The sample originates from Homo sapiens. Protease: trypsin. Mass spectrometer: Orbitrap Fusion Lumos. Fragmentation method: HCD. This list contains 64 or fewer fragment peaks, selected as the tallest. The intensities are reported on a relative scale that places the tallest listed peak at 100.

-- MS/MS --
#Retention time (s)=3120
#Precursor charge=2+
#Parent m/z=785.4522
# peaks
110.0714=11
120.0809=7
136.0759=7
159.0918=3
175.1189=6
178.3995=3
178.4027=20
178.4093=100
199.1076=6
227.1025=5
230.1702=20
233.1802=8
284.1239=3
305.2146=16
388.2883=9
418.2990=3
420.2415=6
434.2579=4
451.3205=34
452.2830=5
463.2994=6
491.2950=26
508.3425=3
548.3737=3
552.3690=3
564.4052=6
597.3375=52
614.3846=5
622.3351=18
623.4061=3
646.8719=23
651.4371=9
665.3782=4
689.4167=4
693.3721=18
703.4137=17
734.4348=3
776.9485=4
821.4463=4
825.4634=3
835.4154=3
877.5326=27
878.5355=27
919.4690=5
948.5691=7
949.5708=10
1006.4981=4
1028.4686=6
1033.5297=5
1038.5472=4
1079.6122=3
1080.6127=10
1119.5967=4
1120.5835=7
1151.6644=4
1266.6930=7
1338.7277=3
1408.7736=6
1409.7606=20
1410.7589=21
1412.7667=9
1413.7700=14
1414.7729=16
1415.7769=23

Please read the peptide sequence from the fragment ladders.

The precursor ion at m/z 785.4522 carries charge 2+, so its neutral mass is 1568.890 Da.

With water plus a proton (19.018) as the starting point, the y ladder from the C-terminus reads:
y1 451.3205: +432.3027 = K(+304.21)
y2 564.4052: +113.0847 = L/I
y3 651.4371: +87.0319 = S
y5 877.5326: +226.0955 = perhaps E + P (order unknown)
y6 948.5691: +71.0365 = A
y7 1079.6122: +131.0431 = M
Delta (MH+ - last y): 490.28 = W with the terminal +304.21

b fragments, read from the N-terminus, starting with one proton (1.007):
b1 491.2950: +490.2877 = W with the terminal +304.21
b2 622.3351: +131.0401 = M
b3 693.3721: +71.0370 = A
b5 919.4690: +226.0969 = perhaps E + P (order unknown)
b6 1006.4981: +87.0291 = S
Whole peptide (MH+, less water) minus the last b ion: 545.39 = perhaps K(+304.21) + L/I (order unknown)

So far the sequence reads [TMTpro]-WMA[gap 226.0969]SLK[TMTpro], with masses in place of the unread parts. L = Leu or Ile.

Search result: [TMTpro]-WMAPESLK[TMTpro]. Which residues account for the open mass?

226.0969: PE, 226.095 by calculation
Peptide mass: 1568.888 Da (calculated).

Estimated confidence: 99%
Identified fragments: 451.32 y1; 564.41 y2; 651.44 y3; 877.53 y5; 948.57 y6; 1079.61 y7; 491.30 b1; 622.34 b2; 693.37 b3; 919.47 b5; 1006.50 b6; 463.30 a1; 665.38 a3; 159.09 W immonium; 305.21 cleaved tag; 878.54 y5 M+1